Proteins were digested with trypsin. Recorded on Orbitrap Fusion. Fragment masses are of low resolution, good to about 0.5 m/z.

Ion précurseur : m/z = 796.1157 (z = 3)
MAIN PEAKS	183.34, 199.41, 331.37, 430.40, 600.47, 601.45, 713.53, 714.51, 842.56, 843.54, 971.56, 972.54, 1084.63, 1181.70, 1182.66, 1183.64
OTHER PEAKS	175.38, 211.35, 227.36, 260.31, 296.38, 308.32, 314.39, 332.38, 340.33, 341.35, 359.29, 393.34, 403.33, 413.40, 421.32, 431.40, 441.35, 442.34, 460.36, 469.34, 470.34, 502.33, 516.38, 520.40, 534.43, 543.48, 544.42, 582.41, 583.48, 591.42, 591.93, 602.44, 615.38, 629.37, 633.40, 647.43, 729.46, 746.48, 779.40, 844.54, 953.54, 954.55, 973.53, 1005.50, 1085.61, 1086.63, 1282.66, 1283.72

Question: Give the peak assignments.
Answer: 175.38 -> y1 +R, 331.37 -> y3 +GV, 430.40 -> y4 +V, 543.48 -> y5 +L, 600.47 -> y6 +G, 713.53 -> y7 +I, 842.56 -> y8 +E, 971.56 -> y9 +E, 1084.63 -> y10 +I, 1181.70 -> y11 +P, 591.42 -> y11(2+), 1282.66 -> y12 +T, 227.36 -> b2 +LI, 314.39 -> b3 +S, 534.43 -> b5 +YG, 647.43 -> b6 +I, 746.48 -> b7 +V, 1005.50 -> b10 +SGD, 413.40 -> y4-NH3, 953.54 -> y9-H2O, 296.38 -> b3-H2O, 516.38 -> b5-H2O, 629.37 -> b6-H2O, 431.40 -> y4 iso1, 544.42 -> y5 iso1, 601.45 -> y6 iso1, 714.51 -> y7 iso1, 843.54 -> y8 iso1, 972.54 -> y9 iso1, 1085.61 -> y10 iso1, 1182.66 -> y11 iso1, 1283.72 -> y12 iso1

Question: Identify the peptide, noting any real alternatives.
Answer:
1. LISYGIVSGDVTPIEEIGLVGVR (prob. 0.99)